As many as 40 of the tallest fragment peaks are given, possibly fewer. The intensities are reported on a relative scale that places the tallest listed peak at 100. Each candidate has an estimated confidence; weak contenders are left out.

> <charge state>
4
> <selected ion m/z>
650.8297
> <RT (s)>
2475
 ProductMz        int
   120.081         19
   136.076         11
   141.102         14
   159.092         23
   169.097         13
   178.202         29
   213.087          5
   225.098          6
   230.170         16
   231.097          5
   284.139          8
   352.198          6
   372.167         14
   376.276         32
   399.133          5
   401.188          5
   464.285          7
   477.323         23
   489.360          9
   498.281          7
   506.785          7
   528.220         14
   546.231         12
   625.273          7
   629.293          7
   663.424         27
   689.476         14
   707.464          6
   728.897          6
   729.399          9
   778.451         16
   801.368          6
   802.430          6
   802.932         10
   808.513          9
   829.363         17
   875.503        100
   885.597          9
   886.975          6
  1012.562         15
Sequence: YAHSSPWPAFTETIHPDSVTK(+229.16)
Match confidence: near certain
Also possible: none close
Mods: a TMT 6/10/11-plex tag on K21
Molecular formula: C117[13C]4H175N28[15N]O35
Calculated mass: 2599.2910 Da
Cleavages seen: 11 of 20
Source protein: Methionine-R-sulfoxide reductase B1 (Msrb1, Q9JLC3)
Taxon: Mus musculus
Measured neutral mass: 2599.290 Da
Order not fixed by the main ion series: Y1-H3, P6-W7, P8-A9, T11-I14, S18-V19
Fragment annotation: 376.276 y1 +K(+229.16); 477.323 y2 +T; 663.424 y4 +SV; 778.451 y5 +D; 875.503 y6 +P; 1012.562 y7 +H; 506.785 y7 2+; 728.897 y11 2+; 802.430 y12 2+ +F; 372.167 b3 +YAH; 546.231 b5 +SS; 829.363 b7 +PW; 528.220 b5-H2O; 625.273 b6-H2O; 801.368 a7; 141.102 internal PA-CO; 169.097 internal PA; 213.087 internal PD; 225.098 internal HS; 231.097 internal TE; 284.139 internal PW; 352.198 internal TIH; 120.081 imm F; 136.076 imm Y; 159.092 imm W; 230.170 whole tag; 729.399 y11 2+ M+1; 802.932 y12 2+ M+1

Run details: This sample is of Mus musculus origin. Experimental condition: run type: fraction series; material: liver; genotype: Hlcs floxed; time: 24 h fasted; tmt mix: eGFP-injected control and iCre-injected Hlcs liver knockout; fraction: 1. Enzymatic digestion was performed using trypsin. Instrument used: Orbitrap Fusion Lumos. Fragmentation used: HCD.